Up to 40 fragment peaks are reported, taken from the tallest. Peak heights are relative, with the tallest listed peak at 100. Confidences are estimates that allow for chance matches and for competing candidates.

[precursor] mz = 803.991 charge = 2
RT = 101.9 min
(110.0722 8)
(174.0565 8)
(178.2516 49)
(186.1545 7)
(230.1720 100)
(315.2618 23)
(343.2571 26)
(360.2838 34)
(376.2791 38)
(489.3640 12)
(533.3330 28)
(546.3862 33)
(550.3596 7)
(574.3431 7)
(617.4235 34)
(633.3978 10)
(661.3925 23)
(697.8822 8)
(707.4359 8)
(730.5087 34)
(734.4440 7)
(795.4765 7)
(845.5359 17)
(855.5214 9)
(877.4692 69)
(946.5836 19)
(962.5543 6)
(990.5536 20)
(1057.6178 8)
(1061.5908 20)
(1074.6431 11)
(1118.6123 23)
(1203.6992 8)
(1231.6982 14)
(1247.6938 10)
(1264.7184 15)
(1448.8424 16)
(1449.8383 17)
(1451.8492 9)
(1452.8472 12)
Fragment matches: whole tag 230.1720, a1 315.2618, b1 343.2571, y1 376.2791, y2 489.3640, b2 533.3330, y3 546.3862, y4 617.4235, a3 633.3978, b3 661.3925, y5 730.5087, precursor-NH3(2+) 795.4765, y6 845.5359, b5 877.4692, y7 946.5836, a6 962.5543, b6 990.5536, y8-NH3 1057.6178, b7 1061.5908, y8 1074.6431, b8 1118.6123, a9 1203.6992, b9 1231.6982, y9-NH3 1247.6938, y9 1264.7184
Matches:
- [TMT6plex]-LW[Trp->Kynurenin]QTDLAGLK[TMT6plex], 0.90
PTMs: a TMT 6/10/11-plex tag on the N-terminus, oxidation to kynurenine on W2 and a TMT 6/10/11-plex tag on K10
Calculated mass: 1605.9496 Da
Intensity explained: 75%
Cleavages seen: 9 of 9
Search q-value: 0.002
Source protein: Ribonucleoside-diphosphate reductase (Dhaf_0267, B8G0R6)
Residues: 519-528
Observed mass: 1605.967 Da
Stretches of unproven order: none

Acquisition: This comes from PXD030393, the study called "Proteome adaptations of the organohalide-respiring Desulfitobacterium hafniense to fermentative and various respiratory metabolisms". The sample is from Desulfitobacterium hafniense DCB-2. The sample: strain: DCB-2; material: cells; extract: OFF-Gel peptide fraction; fraction: 05. Proteolytic enzyme: trypsin. The instrument was Orbitrap Fusion Lumos, and the fragmentation method was HCD.